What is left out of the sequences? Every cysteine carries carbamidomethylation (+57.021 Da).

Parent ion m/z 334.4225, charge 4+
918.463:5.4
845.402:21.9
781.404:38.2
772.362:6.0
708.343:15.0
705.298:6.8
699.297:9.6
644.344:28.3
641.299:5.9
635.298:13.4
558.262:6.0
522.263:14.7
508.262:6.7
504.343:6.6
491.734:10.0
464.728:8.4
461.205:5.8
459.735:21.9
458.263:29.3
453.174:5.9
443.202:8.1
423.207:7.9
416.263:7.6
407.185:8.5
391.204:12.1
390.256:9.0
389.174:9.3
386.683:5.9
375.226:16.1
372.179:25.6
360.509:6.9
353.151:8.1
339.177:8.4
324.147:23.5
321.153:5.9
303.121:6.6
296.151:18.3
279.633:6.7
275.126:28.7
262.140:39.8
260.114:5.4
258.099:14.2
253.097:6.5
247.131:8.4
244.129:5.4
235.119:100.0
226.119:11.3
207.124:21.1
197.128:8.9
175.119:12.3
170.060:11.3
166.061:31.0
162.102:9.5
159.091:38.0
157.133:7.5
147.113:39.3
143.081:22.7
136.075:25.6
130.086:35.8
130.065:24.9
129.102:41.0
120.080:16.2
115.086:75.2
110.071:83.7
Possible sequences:
#1 IAAPHHWM[Oxidation]LDK, 99%
Formula: C61H91N17O15S
Calculated monoisotopic mass: 1333.6601 Da
Mass error: +0.6 ppm
Matched intensity: 48%
Backbone bonds with an ion: 8 of 10
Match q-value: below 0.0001
Source protein: Ribosomal protein RPS4 (RPS4, A0A125YYJ1)
Position in protein: 61-71
Ions assigned:
  110.071 imm(H)
  129.102 y1-H2O
  130.086 y1-NH3
  147.113 y1
  157.133 a2
  159.091 imm(W)
  244.129 y2-H2O
  262.140 y2
  360.509 y8^3
  372.179 int PHH
  375.226 y3
  391.204 y6-CH4SO^2
  423.207 y6^2
  458.263 y4-CH4SO
  459.735 y7-CH4SO^2
  461.205 int HHW
  491.734 y7^2
  522.263 y4
  558.262 int PHHW
  644.344 y5-CH4SO
  705.298 int PHHWM[Oxidation]
  708.343 y5
  781.404 y6-CH4SO
  845.402 y6
  918.463 y7-CH4SO

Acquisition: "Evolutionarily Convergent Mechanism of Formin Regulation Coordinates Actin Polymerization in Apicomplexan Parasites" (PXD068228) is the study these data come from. Organism of origin: Toxoplasma gondii ME49. Sample details: strain: ME49; extract: in-gel tryptic digest. Enzyme used for proteolysis: trypsin. Spectra from Orbitrap Eclipse.